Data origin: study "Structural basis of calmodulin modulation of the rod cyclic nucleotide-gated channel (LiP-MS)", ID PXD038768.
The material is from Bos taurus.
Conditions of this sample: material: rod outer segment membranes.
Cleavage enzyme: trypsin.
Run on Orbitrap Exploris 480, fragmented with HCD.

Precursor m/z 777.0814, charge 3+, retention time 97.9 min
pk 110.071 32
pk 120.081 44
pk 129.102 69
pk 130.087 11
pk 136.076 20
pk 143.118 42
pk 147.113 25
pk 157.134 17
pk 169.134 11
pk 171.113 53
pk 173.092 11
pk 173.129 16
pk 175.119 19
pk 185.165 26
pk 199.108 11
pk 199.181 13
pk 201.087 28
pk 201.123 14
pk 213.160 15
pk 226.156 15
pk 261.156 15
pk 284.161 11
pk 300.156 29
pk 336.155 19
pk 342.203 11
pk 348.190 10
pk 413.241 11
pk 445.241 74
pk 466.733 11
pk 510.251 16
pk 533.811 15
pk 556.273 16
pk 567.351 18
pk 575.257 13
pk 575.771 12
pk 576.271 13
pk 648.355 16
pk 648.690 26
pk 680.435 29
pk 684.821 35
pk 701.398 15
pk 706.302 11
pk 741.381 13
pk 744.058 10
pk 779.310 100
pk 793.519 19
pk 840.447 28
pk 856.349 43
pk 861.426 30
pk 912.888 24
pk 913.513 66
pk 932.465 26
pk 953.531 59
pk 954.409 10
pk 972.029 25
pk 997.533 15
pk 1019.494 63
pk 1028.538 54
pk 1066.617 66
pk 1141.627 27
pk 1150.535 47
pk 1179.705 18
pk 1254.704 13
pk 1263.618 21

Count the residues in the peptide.
It contains 21 residues.

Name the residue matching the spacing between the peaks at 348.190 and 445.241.
Spacing 97.051 -> proline (P), residue mass 97.053.

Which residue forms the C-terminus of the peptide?
K, lysine.

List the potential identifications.
VATDPKEVLLLMSAC[+57.0215]KQPSNK 99%

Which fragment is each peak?
445.241 [y_4]; 129.102 [y_1-H2O]; 1066.617 [b_10]; 1019.494 [y_9]; 953.531 [b_9]; 171.113 [b_2]; 1150.535 [y_10]; 143.118 [a_2]; 861.426 [y_7]; 680.435 [int PKEVLL]; 840.447 [b_8]; 932.465 [y_8]; 185.165 [int VL-CO]; 972.029 [y_17++]; 147.113 [y_1]; 1263.618 [y_11]; 567.351 [int PKEVL]; 1179.705 [b_11]; 556.273 [y_5-NH3]; 510.251 [y_9++]; 213.160 [int VL]; 226.156 [int PK]; 261.156 [y_2]; 701.398 [y_6]; 533.811 [b_10++]; 741.381 [b_7]; 576.271 [y_10++ M+1]; 575.771 [y_10++]; 466.733 [y_8++]; 173.092 [int AT]; 130.087 [y_1-NH3]; 342.203 [int EVL]; 348.190 [y_3]; 744.058 [y_20+++]